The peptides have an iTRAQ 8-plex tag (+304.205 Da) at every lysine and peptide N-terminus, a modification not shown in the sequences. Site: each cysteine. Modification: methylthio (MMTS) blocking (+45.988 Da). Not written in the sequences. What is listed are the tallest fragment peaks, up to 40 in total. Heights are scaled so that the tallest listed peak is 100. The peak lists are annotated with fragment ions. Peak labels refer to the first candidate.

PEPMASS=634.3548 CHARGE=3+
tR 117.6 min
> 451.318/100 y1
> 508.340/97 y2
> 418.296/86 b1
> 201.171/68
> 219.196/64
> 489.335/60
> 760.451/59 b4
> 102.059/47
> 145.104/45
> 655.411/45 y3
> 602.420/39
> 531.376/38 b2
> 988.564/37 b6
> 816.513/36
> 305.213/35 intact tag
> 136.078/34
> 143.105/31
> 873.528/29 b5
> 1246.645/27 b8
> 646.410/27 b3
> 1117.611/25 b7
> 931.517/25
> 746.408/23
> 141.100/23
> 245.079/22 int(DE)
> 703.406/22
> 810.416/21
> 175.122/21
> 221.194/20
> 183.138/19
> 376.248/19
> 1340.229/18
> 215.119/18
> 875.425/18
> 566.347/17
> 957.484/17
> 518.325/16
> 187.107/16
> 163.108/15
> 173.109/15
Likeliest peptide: LIDNLDEEFGK
Certainty: confident, 99%
PTMs: only the fixed ones | Molecular formula: C71[13C]14H137N19[15N]2O27 | Monoisotopic mass: 1900.0403 Da | Share of listed intensity explained: 45% | Bonds covered: 10 of 10 | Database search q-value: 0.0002 | Neutral mass: 1900.043 Da

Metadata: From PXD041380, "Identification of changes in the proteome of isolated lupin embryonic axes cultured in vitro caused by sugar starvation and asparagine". The study's record names Lupinus albus and Lupinus mutabilis. Recorded for this sample: material: embryonic axes; time: 96 h in vitro culture; medium: Heller medium. Proteolysis was carried out with trypsin. The instrument was Q Exactive.